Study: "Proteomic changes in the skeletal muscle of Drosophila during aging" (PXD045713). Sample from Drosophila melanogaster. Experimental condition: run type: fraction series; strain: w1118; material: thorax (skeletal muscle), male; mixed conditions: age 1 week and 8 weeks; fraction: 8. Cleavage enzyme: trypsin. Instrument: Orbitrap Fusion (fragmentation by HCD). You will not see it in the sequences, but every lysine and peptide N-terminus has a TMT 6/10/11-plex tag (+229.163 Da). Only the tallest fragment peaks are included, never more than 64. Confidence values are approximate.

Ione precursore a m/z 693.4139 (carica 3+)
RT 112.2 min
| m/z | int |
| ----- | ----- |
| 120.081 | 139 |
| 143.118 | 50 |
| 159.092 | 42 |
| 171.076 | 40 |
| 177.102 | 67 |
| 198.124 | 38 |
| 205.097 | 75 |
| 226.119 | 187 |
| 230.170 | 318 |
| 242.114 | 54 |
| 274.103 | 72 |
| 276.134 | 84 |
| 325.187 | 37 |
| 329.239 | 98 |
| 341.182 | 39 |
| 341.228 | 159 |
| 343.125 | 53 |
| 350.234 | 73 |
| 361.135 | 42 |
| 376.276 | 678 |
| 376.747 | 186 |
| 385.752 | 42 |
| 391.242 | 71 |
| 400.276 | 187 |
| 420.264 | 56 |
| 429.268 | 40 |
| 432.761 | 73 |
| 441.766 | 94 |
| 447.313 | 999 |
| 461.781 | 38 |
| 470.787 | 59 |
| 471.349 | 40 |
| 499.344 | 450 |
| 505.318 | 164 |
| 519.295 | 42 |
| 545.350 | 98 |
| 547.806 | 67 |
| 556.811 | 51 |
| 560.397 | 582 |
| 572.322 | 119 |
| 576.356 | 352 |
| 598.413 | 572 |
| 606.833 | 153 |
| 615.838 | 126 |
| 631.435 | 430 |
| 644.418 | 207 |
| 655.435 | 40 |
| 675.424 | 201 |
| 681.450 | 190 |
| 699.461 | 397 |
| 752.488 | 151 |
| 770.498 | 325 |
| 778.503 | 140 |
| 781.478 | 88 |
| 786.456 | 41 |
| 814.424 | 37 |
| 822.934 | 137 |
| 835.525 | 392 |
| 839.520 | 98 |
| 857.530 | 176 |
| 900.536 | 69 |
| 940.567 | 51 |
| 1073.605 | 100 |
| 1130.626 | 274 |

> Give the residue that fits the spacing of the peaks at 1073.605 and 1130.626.
It works out to 57.021, which fits glycine (G) (residue mass 57.021).

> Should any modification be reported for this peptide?
Modifications to report: none.

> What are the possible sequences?
VAVVTASTDGIGFAIAK
Confidence: 99%
Runners-up: none

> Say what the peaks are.
376.276 = y1+ | 447.313 = y2+ | 560.397 = y3+ | 631.435 = y4+ | 778.503 = y5+ | 835.525 = y6+ | 329.239 = b1+ | 400.276 = b2+ | 499.344 = b3+ | 598.413 = b4+ | 699.461 = b5+ | 770.498 = b6+ | 857.530 = b7+ | 1073.605 = b9+ | 1130.626 = b10+ | 681.450 = b5-H2O+ | 752.488 = b6-H2O+ | 839.520 = b7-H2O+ | 940.567 = b8-H2O+ | 471.349 = a3+ | 177.102 = int(GF-CO) | 205.097 = int(GF) | 274.103 = int(TDG) | 276.134 = int(GFA) | 361.135 = int(STDG) | 120.081 = imm(F) | 230.170 = cleaved tag